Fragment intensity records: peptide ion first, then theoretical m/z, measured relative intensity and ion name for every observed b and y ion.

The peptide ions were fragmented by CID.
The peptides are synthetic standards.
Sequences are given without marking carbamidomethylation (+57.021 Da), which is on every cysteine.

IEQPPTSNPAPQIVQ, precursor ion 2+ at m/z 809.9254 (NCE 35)
243.134 20 b2
246.145 30 y2
359.229 10 y3
371.193 170 b3
584.340 619 y5
655.377 40 y6
666.346 80 b6
752.430 889 y7
753.378 759 b7
866.473 609 y8
867.421 999 b8
953.505 70 y9
964.473 30 b9
1035.510 599 b10
1151.605 30 y11
1248.658 450 y12
1260.622 60 b12
1373.706 190 b13
1472.774 180 b14

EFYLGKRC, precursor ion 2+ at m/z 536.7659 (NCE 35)
179.048 80 y1
260.637 80 y4^2
277.118 310 b2
317.179 30 y5^2
335.150 130 y2
398.710 519 y6^2
440.182 240 b3
447.745 90 b7^2
463.245 90 y3
472.245 480 y7^2
520.266 999 y4
553.266 50 b4
610.287 40 b5
633.350 290 y5
796.413 230 y6
894.483 110 b7

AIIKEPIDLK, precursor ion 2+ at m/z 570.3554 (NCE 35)
185.128 133 b2
260.197 599 y2
298.213 133 b3
357.705 133 y6^2
375.224 133 y3
383.247 67 b7^2
421.753 233 y7^2
426.307 133 b4
440.761 100 b8^2
478.295 899 y8^2
488.308 67 y4
497.303 100 b9^2
534.837 300 y9^2
555.350 999 b5
585.361 533 y5
652.403 33 b6
714.403 666 y6
765.487 100 b7
842.498 500 y7
880.514 999 b8
955.582 366 y8
993.598 433 b9

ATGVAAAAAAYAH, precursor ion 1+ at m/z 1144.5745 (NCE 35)
400.219 34 b5
461.214 80 y4
471.256 34 b6
532.251 172 y5
542.293 103 b7
603.289 138 y6
613.330 253 b8
674.326 69 y7
684.367 482 b9
745.363 115 y8
755.405 758 b10
816.400 241 y9
918.468 999 b11
972.490 459 y11
989.505 804 b12

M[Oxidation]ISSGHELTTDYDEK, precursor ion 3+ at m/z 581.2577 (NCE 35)
261.127 102 b2
276.155 82 y2
315.139 20 b6^2
348.159 61 b3
379.661 82 b7^2
385.664 20 y6^2
391.182 10 y3
436.188 82 y7^2
486.726 41 b9^2
492.212 20 b5
554.246 235 y4
557.251 20 y9^2
594.764 41 b11^2
625.780 20 y10^2
629.271 31 b6
654.291 51 y11^2
669.273 71 y5
676.295 10 b12^2
697.807 184 y12^2
733.809 133 b13^2
741.323 999 y13^2
758.314 20 b7
770.320 122 y6
798.330 112 b14^2
871.398 184 b8
972.445 20 b9
984.452 61 y8
1113.495 20 y9

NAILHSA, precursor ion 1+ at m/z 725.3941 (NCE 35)
299.171 100 b3
314.146 410 y3
412.255 90 b4
427.230 240 y4
540.314 170 y5
549.314 919 b5
611.351 60 y6
636.346 999 b6

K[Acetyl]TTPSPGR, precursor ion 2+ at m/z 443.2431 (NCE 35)
175.119 30 y1
232.140 10 y2
272.160 579 b2
307.666 20 y6^2
329.193 230 y3
356.187 20 b7^2
373.208 529 b3
416.225 90 y4
513.278 999 y5
557.293 80 b5
614.326 899 y6
711.367 20 b7
715.373 80 y7

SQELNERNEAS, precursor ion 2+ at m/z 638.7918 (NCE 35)
216.098 50 b2
345.140 40 b3
410.183 10 y7^2
420.173 10 y4
458.225 100 b4
486.231 30 b8^2
550.752 240 b9^2
572.267 180 b5
576.274 80 y5
586.271 999 b10^2
595.276 140 y10^2
701.310 30 b6
705.316 30 y6
819.359 110 y7
857.411 50 b7
932.443 80 y8
971.454 20 b8
1061.486 140 y9
1100.497 60 b9

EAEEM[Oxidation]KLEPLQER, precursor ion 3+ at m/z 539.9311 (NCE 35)
175.119 20 y1
304.162 30 y2
321.682 889 y5^2
386.203 30 y6^2
424.197 20 b7^2
432.220 130 y3
488.718 100 b8^2
506.793 70 y8^2
545.304 50 y4
580.311 80 y9^2
593.787 10 b10^2
642.357 999 y5
644.832 90 y10^2
709.353 100 y11^2
771.400 90 y6
976.429 40 b8

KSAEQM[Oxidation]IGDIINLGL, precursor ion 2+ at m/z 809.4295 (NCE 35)
302.207 40 y3
416.250 170 y4
529.334 90 y5
544.273 70 b5
545.266 80 b10^2
642.419 70 y6
658.829 450 b12^2
691.308 80 b6
715.371 999 b13^2
743.882 889 b14^2
757.445 30 y7
861.413 40 b8
927.551 60 y9
976.440 110 b9
1074.586 70 y10
1089.525 240 b10
1202.645 529 y11
1316.651 170 b12
1331.688 20 y12

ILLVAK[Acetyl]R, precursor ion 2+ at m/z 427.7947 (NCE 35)
175.119 20 y1
227.175 450 b2
314.711 90 y5^2
340.259 200 b3
340.739 20 b6^2
345.224 40 y2
371.253 20 y6^2
416.262 280 y3
439.328 70 b4
510.365 30 b5
515.330 350 y4
628.414 999 y5
680.471 30 b6
741.498 30 y6

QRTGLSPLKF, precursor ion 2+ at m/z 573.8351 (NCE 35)
166.086 40 y1
285.167 30 b2
294.181 150 y2
322.180 10 b6^2
352.721 10 y6^2
370.706 70 b7^2
386.215 20 b3
407.265 20 y3
427.248 50 b8^2
431.755 10 y8^2
443.236 20 b4
491.296 470 b9^2
504.318 150 y4
509.806 30 y9^2
556.320 509 b5
591.350 40 y5
643.352 330 b6
704.434 40 y6
740.405 10 b7
761.456 20 y7
853.489 999 b8
862.503 40 y8
981.584 110 b9
1018.604 20 y9